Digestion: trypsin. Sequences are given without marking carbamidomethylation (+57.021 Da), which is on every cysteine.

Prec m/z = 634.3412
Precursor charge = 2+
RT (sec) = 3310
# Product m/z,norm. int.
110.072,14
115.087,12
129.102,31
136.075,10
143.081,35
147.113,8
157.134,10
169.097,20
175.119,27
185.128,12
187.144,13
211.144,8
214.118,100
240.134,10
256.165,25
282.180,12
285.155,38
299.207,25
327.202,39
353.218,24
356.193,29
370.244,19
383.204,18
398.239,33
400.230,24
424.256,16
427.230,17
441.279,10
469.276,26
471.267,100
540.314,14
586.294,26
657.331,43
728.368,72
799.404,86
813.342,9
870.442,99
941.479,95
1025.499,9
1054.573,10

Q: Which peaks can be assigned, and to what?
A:
y1: 175.119
y3: 400.230
y4: 471.267
y5: 586.294
y6: 657.331
y7: 728.368
y8: 799.404
y9: 870.442
y10: 941.479
y11: 1054.573
b2: 143.081
b3: 214.118
b4: 327.202
b5: 398.239
b6: 469.276
b7: 540.314
y3-NH3: 383.204
a2: 115.087
a4: 299.207
a5: 370.244
a6: 441.279
internal-AL-CO: 157.134
internal-AP: 169.097
internal-AL: 185.128
internal-AAL: 256.165
internal-AAAA: 285.155

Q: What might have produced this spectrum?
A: AAALAAAAADAPQR [99%]

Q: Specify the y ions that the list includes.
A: y1, y3, y4, y5, y6, y7, y8, y9, y10 and y11.

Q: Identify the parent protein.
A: NEDD4 family-interacting protein 2 (Ndfip2, Q91ZP6), residues 169 to 182.